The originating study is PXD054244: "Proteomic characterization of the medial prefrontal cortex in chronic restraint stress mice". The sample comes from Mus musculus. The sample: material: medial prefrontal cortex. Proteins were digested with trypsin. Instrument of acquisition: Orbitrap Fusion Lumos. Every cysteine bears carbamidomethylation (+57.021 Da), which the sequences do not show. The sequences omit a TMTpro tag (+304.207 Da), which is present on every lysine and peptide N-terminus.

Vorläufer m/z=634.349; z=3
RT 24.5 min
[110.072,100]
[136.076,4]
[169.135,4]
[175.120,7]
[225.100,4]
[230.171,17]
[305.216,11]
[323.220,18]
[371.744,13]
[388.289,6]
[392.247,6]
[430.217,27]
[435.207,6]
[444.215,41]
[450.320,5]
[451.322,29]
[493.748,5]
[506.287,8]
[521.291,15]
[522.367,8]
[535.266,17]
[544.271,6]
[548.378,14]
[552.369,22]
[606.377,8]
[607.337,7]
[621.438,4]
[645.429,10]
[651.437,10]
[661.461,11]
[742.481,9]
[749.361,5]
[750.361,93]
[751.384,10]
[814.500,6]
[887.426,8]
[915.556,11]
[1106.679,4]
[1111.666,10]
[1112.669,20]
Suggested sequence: SNEDHVTYVTK
How sure: very strong
Molecular formula: C71[13C]14H135N17[15N]4O27
Monoisotopic mass: 1900.0187 Da
Bond coverage: 9 of 10
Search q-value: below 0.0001
Protein's organism: Mus musculus
Measured neutral mass: 1900.025 Da
Matched peaks:
m/z 110.072: Imm-H
m/z 750.361: b4
m/z 444.215: b5^2+
m/z 451.322: y1
m/z 552.369: y2
m/z 535.266: b7-18^2+
m/z 305.216: cleaved tag
m/z 915.556: y5
m/z 651.437: y3
m/z 887.426: b5
m/z 506.287: b2
m/z 607.337: a3
m/z 814.500: y4
m/z 544.271: b7^2+
m/z 392.247: b1
m/z 435.207: b5-18^2+
m/z 493.748: b6^2+
m/z 136.076: Imm-Y